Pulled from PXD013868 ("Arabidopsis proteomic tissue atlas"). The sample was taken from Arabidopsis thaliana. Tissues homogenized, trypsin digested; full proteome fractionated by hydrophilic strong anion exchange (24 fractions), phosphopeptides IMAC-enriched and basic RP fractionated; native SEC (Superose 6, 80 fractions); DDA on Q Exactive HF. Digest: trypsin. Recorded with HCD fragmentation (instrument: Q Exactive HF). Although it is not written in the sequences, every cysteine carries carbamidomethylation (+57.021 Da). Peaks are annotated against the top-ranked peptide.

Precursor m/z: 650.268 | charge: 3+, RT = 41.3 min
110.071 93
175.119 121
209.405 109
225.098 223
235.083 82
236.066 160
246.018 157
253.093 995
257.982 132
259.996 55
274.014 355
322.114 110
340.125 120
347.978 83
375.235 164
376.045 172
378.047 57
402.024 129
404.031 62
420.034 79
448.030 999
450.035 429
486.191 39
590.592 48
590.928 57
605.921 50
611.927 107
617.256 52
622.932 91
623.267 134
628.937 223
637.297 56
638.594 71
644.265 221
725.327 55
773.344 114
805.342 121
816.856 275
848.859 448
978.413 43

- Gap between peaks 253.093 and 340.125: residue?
  A gap of 87.032 fits serine (S), residue mass 87.032.

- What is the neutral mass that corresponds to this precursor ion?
  The expression (m/z − 1.00728) × 3 evaluates to 1947.782 Da.

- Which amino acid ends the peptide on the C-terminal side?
  Arginine [R].

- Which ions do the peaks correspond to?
  175.119 = y1, 375.235 = y3, 637.297 = y5, 978.413 = y8, 725.327 = y11 2+, 805.342 = y12 2+, 848.859 = y13 2+, 611.927 = y14 3+, 253.093 = b2, 340.125 = b3, 486.191 = b7 2+, 773.344 = y12-CH4SO 2+, 816.856 = y13-CH4SO 2+, 235.083 = b2-H2O, 322.114 = b3-H2O, 225.098 = a2, 628.937 = precursor-CH4SO 3+, 644.265 = precursor-H2O 3+, 110.071 = immonium H

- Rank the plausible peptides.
  DHSCWERPEDM(ox)DTVR (confidence 99%)